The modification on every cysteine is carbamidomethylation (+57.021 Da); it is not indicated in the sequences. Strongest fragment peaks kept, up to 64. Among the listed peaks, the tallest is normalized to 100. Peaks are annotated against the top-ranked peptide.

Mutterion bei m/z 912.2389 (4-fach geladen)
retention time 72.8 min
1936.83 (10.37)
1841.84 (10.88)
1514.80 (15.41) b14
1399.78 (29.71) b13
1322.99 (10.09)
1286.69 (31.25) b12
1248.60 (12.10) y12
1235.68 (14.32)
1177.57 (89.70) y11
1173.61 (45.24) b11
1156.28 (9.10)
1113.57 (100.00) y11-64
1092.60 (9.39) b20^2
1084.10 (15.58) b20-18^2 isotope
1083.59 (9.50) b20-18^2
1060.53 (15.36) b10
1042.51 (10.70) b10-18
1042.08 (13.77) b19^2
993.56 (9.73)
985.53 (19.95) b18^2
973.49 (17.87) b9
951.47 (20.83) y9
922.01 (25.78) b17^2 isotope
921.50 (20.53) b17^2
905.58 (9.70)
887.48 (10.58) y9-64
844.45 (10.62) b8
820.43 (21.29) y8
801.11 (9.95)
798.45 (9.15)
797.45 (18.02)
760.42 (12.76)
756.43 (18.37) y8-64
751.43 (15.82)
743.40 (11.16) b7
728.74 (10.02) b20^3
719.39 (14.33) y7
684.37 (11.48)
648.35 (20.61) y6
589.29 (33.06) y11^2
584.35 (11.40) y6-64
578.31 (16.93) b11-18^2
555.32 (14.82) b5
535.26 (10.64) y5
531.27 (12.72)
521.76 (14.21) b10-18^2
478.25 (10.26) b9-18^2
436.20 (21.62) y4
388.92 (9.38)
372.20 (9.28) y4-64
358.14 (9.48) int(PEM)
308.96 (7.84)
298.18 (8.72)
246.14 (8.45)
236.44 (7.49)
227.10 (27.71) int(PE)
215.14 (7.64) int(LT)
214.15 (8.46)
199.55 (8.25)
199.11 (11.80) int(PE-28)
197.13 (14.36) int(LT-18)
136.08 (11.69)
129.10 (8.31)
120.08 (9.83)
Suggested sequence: ARLDVSTTESLLIDKAQQLTLTAPEMTALVGGM[Oxidation]R
Reliability: confident, 99%
PTMs: oxidation on M33 | Calculated mass: 3644.9117 Da | Explained intensity: 77% | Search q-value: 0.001 | Protein's organism: Escherichia coli | Residues whose order the peaks leave open: A1-V5, S6-T7, K15-Q17, L21-T22, P24-E25, G31-R34

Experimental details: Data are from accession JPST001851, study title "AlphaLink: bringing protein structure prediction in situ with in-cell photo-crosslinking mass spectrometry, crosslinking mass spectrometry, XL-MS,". Sample origin: Escherichia coli. Sample details: run type: fraction series; strain: K12; material: cells; treatment: photo-leucine labelling and in-cell UV crosslinking; dose: 0.75 mM photo-leucine; time: 22 h growth; medium: M9 minimal medium with 0.2% glucose; extract: membrane fraction, crosslinked peptides enriched by SCX and SEC; fraction: SCX18_SEC6. Proteins were subjected to digestion with trypsin. Spectrometer: Orbitrap Fusion Lumos.